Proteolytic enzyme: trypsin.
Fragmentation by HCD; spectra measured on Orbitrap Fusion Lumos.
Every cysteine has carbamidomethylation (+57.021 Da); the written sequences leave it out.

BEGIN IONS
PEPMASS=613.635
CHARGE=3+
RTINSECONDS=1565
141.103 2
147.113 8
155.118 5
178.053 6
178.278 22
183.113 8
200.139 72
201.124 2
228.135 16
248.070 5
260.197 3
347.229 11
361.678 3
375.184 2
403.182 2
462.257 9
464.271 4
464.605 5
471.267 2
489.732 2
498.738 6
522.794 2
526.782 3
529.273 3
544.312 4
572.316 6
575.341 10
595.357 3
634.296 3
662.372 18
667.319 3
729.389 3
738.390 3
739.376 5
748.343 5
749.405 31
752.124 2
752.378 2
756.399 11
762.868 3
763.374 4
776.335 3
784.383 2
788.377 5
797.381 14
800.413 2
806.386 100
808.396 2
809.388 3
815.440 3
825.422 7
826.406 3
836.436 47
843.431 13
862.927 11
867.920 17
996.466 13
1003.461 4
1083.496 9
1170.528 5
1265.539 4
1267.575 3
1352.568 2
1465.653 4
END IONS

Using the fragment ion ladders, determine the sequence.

Precursor: m/z 613.635; charge: 3+; neutral mass: 1837.883 Da.

y series, read from the C-terminus, beginning at water plus a proton (19.018):
y1 147.113: +128.095 = K
y2 260.197: +113.084 = L/I
y3 347.229: +87.032 = S
y4 462.257: +115.028 = D
y5 575.341: +113.084 = L/I
y6 662.372: +87.031 = S
y7 749.405: +87.033 = S
y8 836.436: +87.031 = S
y9 996.466: +160.030 = C(+57.02)
y10 1083.496: +87.030 = S
y11 1170.528: +87.032 = S
y12 1267.575: +97.047 = P
Beyond the last y ion, up to the whole peptide (MH+): 571.32 = an unread stretch

The b ions, taken from the N-terminus, build up from a proton (1.007):
b2 228.135: +227.128 = tentatively A + R, or L/I + N, or Q + V, order unknown
b4 471.267: +243.132 = tentatively D + K, or R + S, order unknown
b5 572.316: +101.049 = T
b7 756.399: +184.083 = tentatively P + S, order unknown
b8 843.431: +87.032 = S
b9 1003.461: +160.030 = C(+57.02)

These steps get as far as [227.128][243.132]TPSSCSSSLDSLK, leaving the gaps open. Each L may be isoleucine.

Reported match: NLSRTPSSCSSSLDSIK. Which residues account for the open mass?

Gap 227.128 -> NL (227.127)
Gap 243.132 -> SR (243.133)
Peptide mass: 1837.884 Da (calculated).

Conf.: secure, 99%
Annotated peaks: y1 = 147.113; y2 = 260.197; y3 = 347.229; y4 = 462.257; y5 = 575.341; y6 = 662.372; y7 = 749.405; y8 = 836.436; y9 = 996.466; y9^2 = 498.738; y10 = 1083.496; y11 = 1170.528; y12 = 1267.575; y12^2 = 634.296; y14^2 = 762.868; y15^2 = 806.386; y16^2 = 862.927; b2 = 228.135; b4 = 471.267; b5 = 572.316; b7 = 756.399; b8 = 843.431; b9 = 1003.461; y9-H2O^2 = 489.732; y15-H2O^2 = 797.381; b7-H2O = 738.390; b7-NH3 = 739.376; b8-H2O = 825.422; b8-NH3 = 826.406; a2 = 200.139; a8 = 815.440; internal LS-H2O = 183.113; internal LS = 201.124; internal SC = 248.070; internal SSLD = 403.182; y14^2 M+1 = 763.374